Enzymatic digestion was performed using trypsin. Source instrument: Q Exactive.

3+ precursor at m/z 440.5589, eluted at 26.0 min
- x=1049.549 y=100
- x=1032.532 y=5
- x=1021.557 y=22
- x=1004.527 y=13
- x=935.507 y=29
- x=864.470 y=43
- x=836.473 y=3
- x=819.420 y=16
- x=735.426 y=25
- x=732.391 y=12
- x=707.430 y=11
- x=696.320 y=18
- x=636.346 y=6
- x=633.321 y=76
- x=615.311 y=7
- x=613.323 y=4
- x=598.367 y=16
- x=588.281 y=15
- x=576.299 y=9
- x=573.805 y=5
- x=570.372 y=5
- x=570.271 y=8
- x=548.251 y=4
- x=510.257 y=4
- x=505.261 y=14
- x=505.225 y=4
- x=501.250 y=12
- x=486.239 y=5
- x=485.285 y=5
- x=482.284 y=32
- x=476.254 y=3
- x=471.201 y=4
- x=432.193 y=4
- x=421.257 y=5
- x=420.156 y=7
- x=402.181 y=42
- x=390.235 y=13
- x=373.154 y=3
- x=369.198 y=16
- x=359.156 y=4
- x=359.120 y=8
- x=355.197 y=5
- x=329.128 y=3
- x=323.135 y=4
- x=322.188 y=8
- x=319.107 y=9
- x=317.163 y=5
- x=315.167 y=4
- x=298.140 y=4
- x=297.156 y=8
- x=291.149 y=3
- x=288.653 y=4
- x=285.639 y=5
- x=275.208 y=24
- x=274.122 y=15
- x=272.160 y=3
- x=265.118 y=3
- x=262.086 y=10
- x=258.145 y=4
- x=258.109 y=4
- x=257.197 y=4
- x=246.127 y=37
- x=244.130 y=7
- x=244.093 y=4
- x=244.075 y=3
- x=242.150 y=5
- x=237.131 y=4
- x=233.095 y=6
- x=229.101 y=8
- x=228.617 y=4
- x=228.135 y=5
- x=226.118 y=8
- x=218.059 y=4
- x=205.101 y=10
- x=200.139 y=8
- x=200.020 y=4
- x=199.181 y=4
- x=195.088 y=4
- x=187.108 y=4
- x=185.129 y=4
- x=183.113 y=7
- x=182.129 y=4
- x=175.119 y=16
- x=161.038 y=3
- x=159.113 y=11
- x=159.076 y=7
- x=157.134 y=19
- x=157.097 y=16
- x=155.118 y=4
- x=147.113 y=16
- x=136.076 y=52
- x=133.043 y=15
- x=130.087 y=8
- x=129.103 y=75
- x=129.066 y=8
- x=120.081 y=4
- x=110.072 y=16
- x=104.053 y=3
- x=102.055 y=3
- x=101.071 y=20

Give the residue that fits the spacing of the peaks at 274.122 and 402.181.
They sit 128.059 apart, and that matches glutamine (Q) (residue mass 128.059).

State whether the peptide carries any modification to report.
Yes, report carbamidomethylation on C1.

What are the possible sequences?
* C[Carbamidomethyl]LQVSVGADDKK, 99%

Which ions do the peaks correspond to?
147.113 (y1), 275.208 (y2), 390.235 (y3), 505.261 (y4), 576.299 (y5), 288.653 (y5 2+), 633.321 (y6), 317.163 (y6 2+), 732.391 (y7), 819.420 (y8), 274.122 (b2), 402.181 (b3), 501.250 (b4), 588.281 (b5), 129.103 (y1-H2O), 130.087 (y1-NH3), 257.197 (y2-H2O), 187.108 (y3-NH3 2+), 244.130 (y4-H2O 2+), 615.311 (y6-H2O), 570.271 (b5-H2O), 133.043 (a1), 246.127 (a2), 228.135 (int(VGA)), 244.093 (int(GAD)), 297.156 (int(QVS-H2O)), 315.167 (int(QVS)), 359.120 (int(GADD)), 359.156 (int(DDK)), 101.071 (imm(Q))

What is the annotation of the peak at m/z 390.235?
m/z 390.235, ion y3, the last 3 residues (DKK), charge 1+.

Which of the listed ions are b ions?
b2, b3, b4 and b5.

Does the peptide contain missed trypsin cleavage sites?
1 in total, after K11.